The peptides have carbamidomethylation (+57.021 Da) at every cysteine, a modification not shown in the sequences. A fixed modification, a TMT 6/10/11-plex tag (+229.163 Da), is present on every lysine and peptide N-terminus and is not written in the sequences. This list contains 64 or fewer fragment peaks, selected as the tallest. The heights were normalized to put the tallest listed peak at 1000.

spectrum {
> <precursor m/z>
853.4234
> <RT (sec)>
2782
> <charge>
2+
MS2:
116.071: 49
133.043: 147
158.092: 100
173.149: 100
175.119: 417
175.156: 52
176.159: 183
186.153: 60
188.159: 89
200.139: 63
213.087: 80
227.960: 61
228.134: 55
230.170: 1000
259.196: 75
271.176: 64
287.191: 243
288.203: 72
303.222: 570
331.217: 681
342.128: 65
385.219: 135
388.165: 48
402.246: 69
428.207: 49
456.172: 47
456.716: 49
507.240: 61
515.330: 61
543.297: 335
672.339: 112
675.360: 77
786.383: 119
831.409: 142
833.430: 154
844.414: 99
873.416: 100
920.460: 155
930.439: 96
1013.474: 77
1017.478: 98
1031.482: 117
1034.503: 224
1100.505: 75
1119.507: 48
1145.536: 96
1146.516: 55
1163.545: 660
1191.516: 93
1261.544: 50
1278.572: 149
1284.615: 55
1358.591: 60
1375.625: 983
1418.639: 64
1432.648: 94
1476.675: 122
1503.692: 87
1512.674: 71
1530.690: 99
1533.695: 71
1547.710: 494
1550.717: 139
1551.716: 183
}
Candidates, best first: {"TPDENSGTCINLR": 0.99}
Chemical formula: C66[13C]4H117N20[15N]O26S | Precursor error: +1.1 ppm | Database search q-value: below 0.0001 | Organism: Drosophila melanogaster | Observed mass: 1704.832 Da | Order not shown by the fragments: none
Fragment matches: 133.043 imm(C(cam)), 158.092 y1-NH3, 175.119 y1, 200.139 int(IN-CO), 213.087 int(PD), 228.134 int(IN), 230.170 intact tag, 271.176 y2-NH3, 288.203 y2, 303.222 a1, 331.217 b1, 342.128 int(PDE), 385.219 y3-NH3, 388.165 int(CIN), 402.246 y3, 456.172 int(PDEN), 515.330 y4, 543.297 b3, 672.339 b4, 675.360 y5, 786.383 b5, 833.430 y7, 844.414 p-H2O²⁺, 873.416 b6, 920.460 y8, 930.439 b7, 1013.474 b8-H2O, 1017.478 y9-NH3, 1031.482 b8, 1034.503 y9, 1145.536 y10-H2O, 1146.516 y10-NH3, 1163.545 y10, 1191.516 b9, 1261.544 y11-NH3, 1278.572 y11, 1358.591 y12-NH3, 1375.625 y12, 1418.639 b11

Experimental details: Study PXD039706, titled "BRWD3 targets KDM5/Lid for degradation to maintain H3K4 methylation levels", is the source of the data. Sample species: Drosophila melanogaster. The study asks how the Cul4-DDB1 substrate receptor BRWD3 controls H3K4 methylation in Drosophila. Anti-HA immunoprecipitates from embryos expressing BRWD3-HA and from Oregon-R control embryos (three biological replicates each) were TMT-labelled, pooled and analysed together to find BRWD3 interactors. Proteins were subjected to digestion with trypsin. Spectra were recorded on Orbitrap Fusion using HCD fragmentation.